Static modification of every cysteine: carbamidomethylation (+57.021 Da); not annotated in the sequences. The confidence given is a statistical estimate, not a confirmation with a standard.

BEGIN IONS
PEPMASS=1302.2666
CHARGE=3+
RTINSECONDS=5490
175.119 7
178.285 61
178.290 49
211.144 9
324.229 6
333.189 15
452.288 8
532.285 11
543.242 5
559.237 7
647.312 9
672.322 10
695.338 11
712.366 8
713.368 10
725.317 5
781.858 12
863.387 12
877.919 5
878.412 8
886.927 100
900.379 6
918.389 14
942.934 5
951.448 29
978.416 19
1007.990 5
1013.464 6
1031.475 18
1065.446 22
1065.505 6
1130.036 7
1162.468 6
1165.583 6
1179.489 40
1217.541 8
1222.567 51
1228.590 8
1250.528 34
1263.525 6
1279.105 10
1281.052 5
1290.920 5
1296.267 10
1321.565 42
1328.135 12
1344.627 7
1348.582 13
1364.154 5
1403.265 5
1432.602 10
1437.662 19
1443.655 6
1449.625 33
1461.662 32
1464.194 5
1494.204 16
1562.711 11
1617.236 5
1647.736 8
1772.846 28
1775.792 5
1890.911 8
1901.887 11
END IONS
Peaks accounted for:
- 175.119: y1
- 211.144: PL internal
- 324.229: PLL internal
- 333.189: y3
- 452.288: PLLQ internal
- 532.285: y5
- 559.237: b5
- 647.312: y6
- 672.322: b6
- 725.317: y14(2+)
- 781.858: y15(2+)
- 863.387: y8
- 877.919: y17-H2O(2+)
- 878.412: y17-NH3(2+)
- 886.927: y17(2+)
- 900.379: b8-H2O
- 918.389: b8
- 942.934: y18-NH3(2+)
- 951.448: y18(2+)
- 978.416: y9
- 1007.990: y19(2+)
- 1013.464: b9-H2O
- 1031.475: b9
- 1065.446: y10
- 1065.505: y20(2+)
- 1162.468: y11-NH3
- 1179.489: y11
- 1217.541: b11
- 1222.567: y23(2+)
- 1250.528: y12
- 1279.105: y24(2+)
- 1296.267: p-H2O(3+)
- 1321.565: y13
- 1344.627: y25(2+)
- 1348.582: b12
- 1432.602: y14-NH3
- 1437.662: y27(2+)
- 1443.655: b13-H2O
- 1449.625: y14
- 1461.662: b13
- 1494.204: y28(2+)
- 1562.711: y15
- 1617.236: y30(2+)
- 1647.736: b15
- 1772.846: y17
- 1775.792: b16
- 1901.887: y18
Suggested sequence: LSNDELN[Deamidated]MLGEMIGEQDIEPLLQAANSDSEDAQSAR [high, 95%]
PTMs: deamidation on N7; Calculated mass: 3903.7626 Da; Mass error: +3.9 ppm; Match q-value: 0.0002; Protein match: RNA polymerase-associated protein RapA (rapA, P60241); Neutral mass: 3903.778 Da

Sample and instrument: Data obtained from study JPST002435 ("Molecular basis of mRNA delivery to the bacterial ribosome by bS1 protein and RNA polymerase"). The sample material stems from Escherichia coli. Proteins were proteolysed with trypsin. Fragmentation: HCD; instrument: Orbitrap Fusion Lumos.